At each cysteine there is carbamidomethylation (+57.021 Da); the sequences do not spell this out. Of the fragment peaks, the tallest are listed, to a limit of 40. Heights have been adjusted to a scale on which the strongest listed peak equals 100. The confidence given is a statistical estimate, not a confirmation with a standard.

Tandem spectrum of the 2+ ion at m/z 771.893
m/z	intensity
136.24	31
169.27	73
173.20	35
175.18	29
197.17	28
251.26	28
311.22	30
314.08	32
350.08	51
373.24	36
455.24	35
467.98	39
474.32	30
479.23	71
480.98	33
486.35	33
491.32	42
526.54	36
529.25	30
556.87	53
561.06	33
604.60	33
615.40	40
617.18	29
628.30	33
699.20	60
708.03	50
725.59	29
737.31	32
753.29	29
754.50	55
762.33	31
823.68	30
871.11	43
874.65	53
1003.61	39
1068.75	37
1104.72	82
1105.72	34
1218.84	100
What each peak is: y11 = 1218.84, y10 = 1104.72, y8 = 874.65, y13++ = 708.03, y9 = 1003.61, y10 isotope = 1105.72, y4 = 474.32, y1 = 175.18, b8-NH3 = 753.29
ID: GAPVNTETGELVAER (confidence 99%)
PTMs: none; Chemical formula: C64H107N19O25; Calculated mass: 1541.7686 Da; Explained intensity: 27%; Backbone bonds with an ion: 7 of 14; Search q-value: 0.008; From protein: ROK family protein (DR_0823, Q9RW46); Position in protein: 16-30; Protein's organism: Deinococcus radiodurans; Neutral mass: 1541.771 Da

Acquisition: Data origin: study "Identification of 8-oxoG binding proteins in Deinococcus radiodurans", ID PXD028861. Organism(s): Deinococcus radiodurans R1 = ATCC 13939 = DSM 20539. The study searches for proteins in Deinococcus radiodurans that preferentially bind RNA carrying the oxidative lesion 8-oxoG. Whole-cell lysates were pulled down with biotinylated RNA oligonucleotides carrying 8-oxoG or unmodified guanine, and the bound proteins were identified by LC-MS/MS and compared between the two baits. The sample: strain: R1 (ATCC 13939); material: whole-cell lysate; genotype: wild type; treatment: 8-oxoG-modified RNA bait; medium: TGY; time: harvested at OD600 0.8; extract: RNA affinity pull-down eluate. The proteins were cleaved with trypsin. Peptide fragmentation: HCD. Low-resolution MS/MS; allow 0.5 m/z on fragment masses.